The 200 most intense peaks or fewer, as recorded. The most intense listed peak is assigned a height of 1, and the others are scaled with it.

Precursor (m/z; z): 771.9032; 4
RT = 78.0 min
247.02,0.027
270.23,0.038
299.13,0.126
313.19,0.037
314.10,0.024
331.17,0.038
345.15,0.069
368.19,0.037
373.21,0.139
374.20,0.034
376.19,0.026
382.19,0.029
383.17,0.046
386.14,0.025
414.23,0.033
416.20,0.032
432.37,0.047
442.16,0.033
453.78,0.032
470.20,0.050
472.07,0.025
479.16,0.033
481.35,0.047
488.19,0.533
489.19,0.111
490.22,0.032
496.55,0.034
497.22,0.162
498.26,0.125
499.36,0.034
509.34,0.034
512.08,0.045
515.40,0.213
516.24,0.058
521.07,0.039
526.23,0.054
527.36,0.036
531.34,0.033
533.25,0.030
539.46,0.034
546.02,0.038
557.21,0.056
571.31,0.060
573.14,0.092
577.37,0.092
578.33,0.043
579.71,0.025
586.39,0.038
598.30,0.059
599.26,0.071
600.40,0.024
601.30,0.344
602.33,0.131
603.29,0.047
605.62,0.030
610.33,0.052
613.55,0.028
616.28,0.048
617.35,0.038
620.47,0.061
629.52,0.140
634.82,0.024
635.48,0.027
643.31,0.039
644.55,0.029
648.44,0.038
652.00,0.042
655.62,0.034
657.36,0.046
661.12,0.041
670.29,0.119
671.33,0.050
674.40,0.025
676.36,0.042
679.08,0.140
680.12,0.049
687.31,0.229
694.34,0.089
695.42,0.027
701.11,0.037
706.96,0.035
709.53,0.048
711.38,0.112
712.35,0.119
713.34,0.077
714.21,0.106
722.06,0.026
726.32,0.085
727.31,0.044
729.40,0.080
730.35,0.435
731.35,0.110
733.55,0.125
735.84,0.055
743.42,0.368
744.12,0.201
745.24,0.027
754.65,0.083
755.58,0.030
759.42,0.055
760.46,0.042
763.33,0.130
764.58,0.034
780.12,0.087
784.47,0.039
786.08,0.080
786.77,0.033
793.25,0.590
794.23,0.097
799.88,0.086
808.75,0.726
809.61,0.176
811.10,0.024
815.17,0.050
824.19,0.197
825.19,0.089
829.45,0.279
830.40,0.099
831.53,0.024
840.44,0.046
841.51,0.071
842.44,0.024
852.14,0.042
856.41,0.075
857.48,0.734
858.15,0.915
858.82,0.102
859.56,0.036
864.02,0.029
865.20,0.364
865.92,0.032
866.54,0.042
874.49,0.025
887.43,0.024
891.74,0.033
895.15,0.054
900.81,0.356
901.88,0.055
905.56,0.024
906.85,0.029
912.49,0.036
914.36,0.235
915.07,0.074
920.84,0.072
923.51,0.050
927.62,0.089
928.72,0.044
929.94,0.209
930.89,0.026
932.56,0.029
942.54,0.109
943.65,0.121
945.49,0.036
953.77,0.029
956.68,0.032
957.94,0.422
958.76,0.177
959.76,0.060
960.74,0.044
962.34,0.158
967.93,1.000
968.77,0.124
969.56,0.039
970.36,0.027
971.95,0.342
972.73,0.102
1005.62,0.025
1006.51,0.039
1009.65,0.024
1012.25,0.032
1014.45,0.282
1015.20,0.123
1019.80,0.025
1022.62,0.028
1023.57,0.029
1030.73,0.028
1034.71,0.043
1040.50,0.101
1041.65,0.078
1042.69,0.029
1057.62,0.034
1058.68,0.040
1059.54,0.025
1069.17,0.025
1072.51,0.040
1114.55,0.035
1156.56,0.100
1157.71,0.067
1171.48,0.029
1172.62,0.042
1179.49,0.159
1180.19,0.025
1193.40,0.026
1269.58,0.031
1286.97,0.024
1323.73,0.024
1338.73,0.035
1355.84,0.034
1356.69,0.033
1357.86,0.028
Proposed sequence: ALNSETIESIINALGTGVHEEFDLDKLR, 99%
Formula: C134H218N36O47
Calculated mass: 3083.5775 Da
Protein match: DNA gyrase subunit B (gyrB, A0A9X5R029)
Position in protein: 508-535
Species: Cutibacterium granulosum
Order taken from the database: A1-L2, I7-E8, N12-A13, G15-F22, D23-L24, K26-R28
Fragment ions:
- 967.93: y26+++
- 857.48: y23+++
- 808.75: y14++
- 957.94: y17++
- 743.42: y20+++
- 865.20: y15++
- 900.81: y16++ or y24+++
- 1014.45: y18++
- 515.40: b5
- 497.22: b5-H2O
- 299.13: b3
- 712.35: b7-NH3
- 711.38: b7-H2O
- 714.21: y19+++
- 1040.50: b10-H2O
- 1041.65: b10-H2O M+1
- 516.24: b5 M+1
- 759.42: y6
- 616.28: b6
- 945.49: b9
- 531.34: y4
- 416.20: y3
- 386.14: b4

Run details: The biological source of the sample is Cutibacterium granulosum DSM 20700. Peptides were generated by digestion with trypsin. Instrument: Orbitrap Fusion Lumos (fragmentation by CID). Expect fragment mass errors of up to 0.5 m/z.